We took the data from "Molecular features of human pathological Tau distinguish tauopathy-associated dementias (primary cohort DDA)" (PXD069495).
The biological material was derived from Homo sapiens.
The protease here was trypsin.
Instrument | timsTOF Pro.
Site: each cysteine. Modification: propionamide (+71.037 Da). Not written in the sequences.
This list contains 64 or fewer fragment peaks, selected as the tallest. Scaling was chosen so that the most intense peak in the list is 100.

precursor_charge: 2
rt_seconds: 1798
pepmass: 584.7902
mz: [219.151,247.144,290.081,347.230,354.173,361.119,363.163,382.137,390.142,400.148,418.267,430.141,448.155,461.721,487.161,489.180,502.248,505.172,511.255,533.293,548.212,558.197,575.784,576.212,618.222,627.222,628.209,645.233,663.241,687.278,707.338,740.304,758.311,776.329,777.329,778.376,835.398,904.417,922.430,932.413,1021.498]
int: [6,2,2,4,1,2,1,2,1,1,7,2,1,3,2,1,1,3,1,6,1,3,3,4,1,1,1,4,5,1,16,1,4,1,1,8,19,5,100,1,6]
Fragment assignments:
  922.430 y(9)
  835.398 y(8)
  707.338 y(6)
  778.376 y(7)
  418.267 y(4)
  1021.498 y(10)
  533.293 y(5)
  219.151 a(2)
  904.417 y(9)-H2O
  347.230 y(3)
  461.721 y(9)(2+)
  575.784 p-H2O(2+)
  247.144 b(2)
  361.119 int ACD
  290.081 int CD
  390.142 int SGAC
  502.248 y(10)-H2O(2+)
  354.173 y(6)(2+)
  511.255 y(10)(2+)
Plausible peptides:
* FVSGACDASIK [99%]
Mods: only the fixed ones; Elemental formula: C50H81N13O17S; Precursor mass error: +5.5 ppm; Matched intensity: 81%; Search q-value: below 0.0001; Protein: Guanine nucleotide-binding protein G(I)/G(S)/G(T) subunit beta-2 (GNB2, P62879); Protein's organism: Homo sapiens; Observed mass: 1167.566 Da; Specificity: one end was not made by the enzyme